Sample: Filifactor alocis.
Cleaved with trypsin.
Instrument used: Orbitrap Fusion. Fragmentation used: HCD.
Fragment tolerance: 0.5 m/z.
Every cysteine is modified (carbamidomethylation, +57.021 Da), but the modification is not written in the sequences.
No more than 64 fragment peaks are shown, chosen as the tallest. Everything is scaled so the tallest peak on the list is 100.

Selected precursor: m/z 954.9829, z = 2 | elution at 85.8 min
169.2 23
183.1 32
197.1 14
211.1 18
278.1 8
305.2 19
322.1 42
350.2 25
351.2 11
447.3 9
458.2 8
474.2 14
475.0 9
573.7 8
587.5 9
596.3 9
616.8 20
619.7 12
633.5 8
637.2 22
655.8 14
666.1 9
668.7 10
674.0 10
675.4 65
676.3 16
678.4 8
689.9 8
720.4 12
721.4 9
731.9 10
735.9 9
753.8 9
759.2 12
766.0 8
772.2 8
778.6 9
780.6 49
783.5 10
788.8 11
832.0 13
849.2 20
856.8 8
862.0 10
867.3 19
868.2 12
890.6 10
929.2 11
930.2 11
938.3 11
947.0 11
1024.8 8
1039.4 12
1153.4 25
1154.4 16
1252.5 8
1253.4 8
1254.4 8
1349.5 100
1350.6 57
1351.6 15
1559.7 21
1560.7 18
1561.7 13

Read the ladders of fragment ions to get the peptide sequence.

With m/z 954.9829 and charge 2+, the precursor has a neutral mass of 1907.951 Da.

y fragments, read from the C-terminus, starting with one water and one proton (19.018):
y2 278.1: +259.1 = tentatively C(+57.02) + V, or K/Q + M, order unknown
y4 474.2: +196.1 = tentatively P + V, order unknown
y5 637.2: +163.0 = Y
y6 766.0: +128.8 = E
y7 867.3: +101.3 = T
y8 938.3: +71.0 = A
y9 1039.4: +101.1 = T
y10 1153.4: +114.0 = N
y11 1252.5: +99.1 = V
y12 1349.5: +97.0 = P
y14 1559.7: +210.2 = tentatively L/I + P, order unknown
From the last y ion up to MH+: 349.3 = tentatively W + Y, order unknown

We read the b series from the N-terminus, starting from a proton (1.007):
b2 350.2: +349.2 = tentatively W + Y, order unknown
b3 447.3: +97.1 = P

b 447.3 plus y 1349.5 differs from the neutral mass plus two protons by 113.2 = L/I

These steps get as far as {349.2}PLPVNTATEY{196.1}{259.1}, leaving the gaps open. Each L may be isoleucine.

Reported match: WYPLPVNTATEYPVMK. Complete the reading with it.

The gap of 349.2 is WY, calculated 349.143.
The gap of 196.1 is PV, calculated 196.121.
The gap of 259.1 is MK, calculated 259.135.
Calculated mass 1907.949 Da; observed 1907.951 Da.

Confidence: 0.99
Fragment ions: 278.1 (y2) | 474.2 (y4) | 637.2 (y5) | 766.0 (y6) | 867.3 (y7) | 938.3 (y8) | 1039.4 (y9) | 1153.4 (y10) | 1252.5 (y11) | 1349.5 (y12) | 675.4 (y12++) | 731.9 (y13++) | 1559.7 (y14) | 780.6 (y14++) | 862.0 (y15++) | 350.2 (b2) | 447.3 (b3) | 322.1 (a2) | 868.2 (y7 isotope) | 1154.4 (y10 isotope) | 1350.6 (y12 isotope) | 1560.7 (y14 isotope)